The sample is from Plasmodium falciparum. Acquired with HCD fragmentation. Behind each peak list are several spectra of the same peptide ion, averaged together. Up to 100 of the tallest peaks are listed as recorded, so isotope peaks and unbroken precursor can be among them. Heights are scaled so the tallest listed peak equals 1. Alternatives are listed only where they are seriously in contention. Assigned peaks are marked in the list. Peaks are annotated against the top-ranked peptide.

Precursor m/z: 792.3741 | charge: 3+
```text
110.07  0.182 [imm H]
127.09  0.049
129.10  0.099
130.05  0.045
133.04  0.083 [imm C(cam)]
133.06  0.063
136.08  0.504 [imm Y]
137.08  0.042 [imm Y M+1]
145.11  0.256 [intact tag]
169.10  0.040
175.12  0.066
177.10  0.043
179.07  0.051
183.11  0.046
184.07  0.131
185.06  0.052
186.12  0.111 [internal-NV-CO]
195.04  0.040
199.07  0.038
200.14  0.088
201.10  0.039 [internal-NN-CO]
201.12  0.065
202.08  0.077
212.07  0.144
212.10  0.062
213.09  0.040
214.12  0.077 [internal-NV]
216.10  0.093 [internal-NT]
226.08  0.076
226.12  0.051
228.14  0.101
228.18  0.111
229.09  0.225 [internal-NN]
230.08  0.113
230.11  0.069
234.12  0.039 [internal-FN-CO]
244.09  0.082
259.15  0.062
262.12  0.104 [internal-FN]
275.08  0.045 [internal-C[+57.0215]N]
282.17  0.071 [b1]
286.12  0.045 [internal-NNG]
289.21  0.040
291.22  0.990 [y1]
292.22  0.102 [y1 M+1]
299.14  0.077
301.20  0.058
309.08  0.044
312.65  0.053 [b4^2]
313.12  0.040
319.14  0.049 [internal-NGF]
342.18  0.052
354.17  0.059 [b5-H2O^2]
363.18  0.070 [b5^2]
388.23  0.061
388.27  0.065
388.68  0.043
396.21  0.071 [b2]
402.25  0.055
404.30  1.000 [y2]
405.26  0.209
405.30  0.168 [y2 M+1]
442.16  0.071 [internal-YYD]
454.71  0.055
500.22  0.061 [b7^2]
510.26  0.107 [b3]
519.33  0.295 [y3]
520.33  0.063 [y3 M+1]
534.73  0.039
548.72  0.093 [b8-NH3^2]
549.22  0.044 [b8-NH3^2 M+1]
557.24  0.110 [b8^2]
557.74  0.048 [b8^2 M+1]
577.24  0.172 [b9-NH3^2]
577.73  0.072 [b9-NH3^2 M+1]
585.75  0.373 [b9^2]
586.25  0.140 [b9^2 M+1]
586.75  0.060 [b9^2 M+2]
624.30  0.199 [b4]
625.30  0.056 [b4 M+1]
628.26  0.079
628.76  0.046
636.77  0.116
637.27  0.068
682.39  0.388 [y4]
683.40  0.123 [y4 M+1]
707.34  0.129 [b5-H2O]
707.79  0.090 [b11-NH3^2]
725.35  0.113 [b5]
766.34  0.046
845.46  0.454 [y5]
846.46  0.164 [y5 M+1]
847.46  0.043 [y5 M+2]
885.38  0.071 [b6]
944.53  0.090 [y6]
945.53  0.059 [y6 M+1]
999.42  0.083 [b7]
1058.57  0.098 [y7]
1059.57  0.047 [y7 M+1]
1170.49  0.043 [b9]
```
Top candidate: [+144.1021]-HNNNTC[+57.0215]NNGFNVYYDLK[+144.1021] (confidence 0.99)
Mods: an iTRAQ 4-plex tag on the N-terminus, carbamidomethylation on C6 and an iTRAQ 4-plex tag on K17; Molecular formula: C97[13C]6H151N29[15N]2O32S; Bond coverage: 16 of 16; Order taken from the database: none